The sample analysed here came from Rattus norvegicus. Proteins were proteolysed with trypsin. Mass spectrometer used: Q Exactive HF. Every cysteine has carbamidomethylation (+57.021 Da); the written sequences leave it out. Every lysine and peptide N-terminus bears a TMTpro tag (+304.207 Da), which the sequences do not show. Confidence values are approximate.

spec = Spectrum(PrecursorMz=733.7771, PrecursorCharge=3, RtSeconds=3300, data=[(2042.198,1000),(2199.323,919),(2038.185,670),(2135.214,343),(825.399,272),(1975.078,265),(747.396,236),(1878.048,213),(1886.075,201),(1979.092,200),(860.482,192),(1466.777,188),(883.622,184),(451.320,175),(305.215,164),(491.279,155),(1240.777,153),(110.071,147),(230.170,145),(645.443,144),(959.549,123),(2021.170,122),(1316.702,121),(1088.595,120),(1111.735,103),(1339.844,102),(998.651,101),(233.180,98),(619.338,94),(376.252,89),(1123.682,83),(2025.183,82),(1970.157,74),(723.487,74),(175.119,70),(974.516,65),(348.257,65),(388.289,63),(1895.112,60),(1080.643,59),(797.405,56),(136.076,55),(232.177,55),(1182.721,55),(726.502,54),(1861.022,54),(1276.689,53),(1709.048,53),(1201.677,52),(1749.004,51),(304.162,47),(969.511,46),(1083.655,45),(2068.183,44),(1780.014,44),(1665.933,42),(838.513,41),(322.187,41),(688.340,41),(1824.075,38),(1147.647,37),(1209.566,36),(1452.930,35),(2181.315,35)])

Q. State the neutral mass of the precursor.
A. The value is 2198.309 Da, the product of (m/z − 1.00728) and 3.

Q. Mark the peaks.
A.
* 2199.323 = p
* 747.396 = b4
* 860.482 = b5
* 883.622 = y2
* 451.320 = y1
* 305.215 = whole tag
* 491.279 = b2
* 1240.777 = y5
* 959.549 = b6
* 1316.702 = b9
* 1088.595 = b7
* 1111.735 = y4
* 1339.844 = y6
* 998.651 = y3
* 619.338 = b3
* 376.252 = b1
* 348.257 = a1
* 1709.048 = y9
* 1201.677 = b8
* 1749.004 = b10
* 1824.075 = y10
* 1452.930 = y7

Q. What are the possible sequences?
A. ADQQLVEIDKK [99%]

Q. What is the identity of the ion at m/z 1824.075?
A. The ion y10 accounts for m/z 1824.075: the last 10 residues (DQQLVEIDKK), charge 1+.

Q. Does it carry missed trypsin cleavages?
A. After K10; 1 in total.

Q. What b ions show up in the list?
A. b1, b2, b3, b4, b5, b6, b7, b8, b9 and b10.

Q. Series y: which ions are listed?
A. y1, y2, y3, y4, y5, y6, y7, y9 and y10.